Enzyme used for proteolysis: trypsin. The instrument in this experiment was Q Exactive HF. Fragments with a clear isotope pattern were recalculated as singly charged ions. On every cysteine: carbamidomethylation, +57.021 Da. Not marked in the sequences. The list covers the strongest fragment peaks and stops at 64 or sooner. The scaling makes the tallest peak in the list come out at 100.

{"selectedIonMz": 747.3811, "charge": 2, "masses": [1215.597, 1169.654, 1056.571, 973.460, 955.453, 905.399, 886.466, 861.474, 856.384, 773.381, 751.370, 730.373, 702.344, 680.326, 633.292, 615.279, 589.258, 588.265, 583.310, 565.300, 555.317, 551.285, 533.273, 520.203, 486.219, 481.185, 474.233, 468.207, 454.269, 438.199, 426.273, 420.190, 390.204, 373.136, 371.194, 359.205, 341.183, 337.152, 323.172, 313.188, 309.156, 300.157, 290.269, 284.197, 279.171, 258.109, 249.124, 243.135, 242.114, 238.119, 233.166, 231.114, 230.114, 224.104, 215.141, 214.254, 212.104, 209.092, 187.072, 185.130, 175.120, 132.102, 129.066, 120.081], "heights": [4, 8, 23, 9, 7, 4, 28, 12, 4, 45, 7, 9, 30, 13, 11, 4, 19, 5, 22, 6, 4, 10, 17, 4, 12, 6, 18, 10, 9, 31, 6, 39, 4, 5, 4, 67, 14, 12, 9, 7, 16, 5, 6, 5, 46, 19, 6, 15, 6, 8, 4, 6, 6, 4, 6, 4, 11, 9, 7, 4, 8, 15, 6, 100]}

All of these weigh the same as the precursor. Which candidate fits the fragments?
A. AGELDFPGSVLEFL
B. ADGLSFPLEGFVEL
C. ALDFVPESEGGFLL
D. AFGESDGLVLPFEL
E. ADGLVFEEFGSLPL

Candidate A, AGELDFPGSVLEFL. Ion types: b and y; matched: 10 for A, 2 for B, 3 for C, 1 for D and 2 for E.

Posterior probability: 99%
Peak identities: 120.08 is imm. F; 279.17 is y(2); 583.31 is int PGSVLE; 258.11 is b(3); 132.10 is y(1); 341.18 is int PGSV; 486.22 is b(5); 861.47 is y(8); 633.29 is b(6); 468.21 is b(5)-18; 973.46 is b(10); 454.27 is int PGSVL; 955.45 is b(10)-18; 129.07 is b(2); 230.11 is a(3); 242.11 is int PGS; 300.16 is int GEL; 371.19 is b(4); 224.10 is int PGS-18; 390.20 is y(3)-18; 1215.60 is b(12); 856.38 is b(9)-18; 615.28 is b(6)-18